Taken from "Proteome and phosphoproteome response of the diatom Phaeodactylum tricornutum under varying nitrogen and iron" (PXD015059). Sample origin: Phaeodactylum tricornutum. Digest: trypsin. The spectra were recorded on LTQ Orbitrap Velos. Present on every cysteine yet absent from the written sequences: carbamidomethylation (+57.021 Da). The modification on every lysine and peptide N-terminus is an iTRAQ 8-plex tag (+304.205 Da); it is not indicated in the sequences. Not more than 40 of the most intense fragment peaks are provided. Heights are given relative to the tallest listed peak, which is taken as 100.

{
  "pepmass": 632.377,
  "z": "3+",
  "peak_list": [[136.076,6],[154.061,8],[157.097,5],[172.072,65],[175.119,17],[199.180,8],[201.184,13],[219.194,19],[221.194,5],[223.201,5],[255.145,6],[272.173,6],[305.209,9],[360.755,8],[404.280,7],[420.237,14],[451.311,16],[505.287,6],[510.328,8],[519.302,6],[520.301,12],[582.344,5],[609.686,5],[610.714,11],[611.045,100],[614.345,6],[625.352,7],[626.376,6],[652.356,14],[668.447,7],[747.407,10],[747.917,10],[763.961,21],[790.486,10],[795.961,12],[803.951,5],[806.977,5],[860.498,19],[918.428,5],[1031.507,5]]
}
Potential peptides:
  DLM(+15.99)KDLAVLPR 90%
PTMs: oxidation on M3 | Chemical formula: C70[13C]14H147N21[15N]2O23S | Share of listed intensity explained: 34% | Backbone bonds with an ion: 4 of 10 | From protein: Calmodulin (PHATRDRAFT_30394, B7GAU1) | Species: Phaeodactylum tricornutum | Observed mass: 1894.109 Da
Identified fragments: y1 at 175.119, y2-NH3 at 255.145, y2 at 272.173, b1 at 420.237, precursor-CH4SO^3 at 611.045, b5^2 at 614.345, precursor-H2O^3 at 626.376, a3 at 652.356, y6 at 668.447